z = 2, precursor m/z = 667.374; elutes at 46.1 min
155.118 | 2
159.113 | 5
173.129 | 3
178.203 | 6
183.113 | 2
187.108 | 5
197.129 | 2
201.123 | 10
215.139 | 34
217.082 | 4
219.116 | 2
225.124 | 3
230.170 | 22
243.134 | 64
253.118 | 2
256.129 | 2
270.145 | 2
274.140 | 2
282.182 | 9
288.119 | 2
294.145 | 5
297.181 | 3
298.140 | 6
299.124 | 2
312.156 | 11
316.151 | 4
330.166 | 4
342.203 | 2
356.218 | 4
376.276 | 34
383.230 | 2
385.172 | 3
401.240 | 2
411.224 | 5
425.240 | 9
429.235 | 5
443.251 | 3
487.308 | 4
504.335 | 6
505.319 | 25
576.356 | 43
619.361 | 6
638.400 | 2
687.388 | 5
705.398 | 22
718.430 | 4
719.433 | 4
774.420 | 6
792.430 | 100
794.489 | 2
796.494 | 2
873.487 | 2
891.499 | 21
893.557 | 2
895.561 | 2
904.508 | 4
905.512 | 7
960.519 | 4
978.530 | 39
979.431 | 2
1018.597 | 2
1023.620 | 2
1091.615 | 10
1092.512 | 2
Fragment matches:
| m/z | ion |
|---|---|
| 376.28 | y1 +K[+229.1629] |
| 505.32 | y2 +E |
| 576.36 | y3 +A |
| 705.40 | y4 +E |
| 792.43 | y5 +S |
| 891.50 | y6 +V |
| 978.53 | y7 +S |
| 1091.62 | y8 +I |
| 243.13 | b2 +IE |
| 356.22 | b3 +I |
| 443.25 | b4 +S |
| 487.31 | y2-H2O |
| 687.39 | y4-H2O |
| 774.42 | y5-H2O |
| 873.49 | y6-H2O |
| 960.52 | y7-H2O |
| 225.12 | b2-H2O |
| 425.24 | b4-H2O |
| 215.14 | a2 |
| 159.11 | internal-SV-CO |
| 173.13 | internal-IS-CO |
| 183.11 | internal-IS-H2O |
| 187.11 | internal-SV |
| 201.12 | internal-IS |
| 217.08 | internal-SE |
| 256.13 | internal-SVS-H2O |
| 274.14 | internal-SVS |
| 288.12 | internal-SEA |
| 298.14 | internal-VSE-H2O |
| 312.16 | internal-EIS-H2O |
| 316.15 | internal-VSE |
| 330.17 | internal-EIS |
| 429.24 | internal-EISV |
| 230.17 | tag ion |
Shortlist:
  IEISVSEAEK[+229.1629] (prob. 0.99)
PTMs: a TMT 6/10/11-plex tag on K10; Chemical formula: C55[13C]4H101N12[15N]O21; Explained intensity: 84%; Bonds covered: 8 of 9; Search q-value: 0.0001; Neutral mass: 1332.733 Da

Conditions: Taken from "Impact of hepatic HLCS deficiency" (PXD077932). Organism(s): Mus musculus. Conditions of this sample: run type: fraction series; material: liver; genotype: Hlcs floxed; time: 24 h fasted; tmt mix: eGFP-injected control and iCre-injected Hlcs liver knockout; fraction: 9. Proteolysis: trypsin. Mass spectrometer: Orbitrap Fusion Lumos. Fragmentation method: HCD.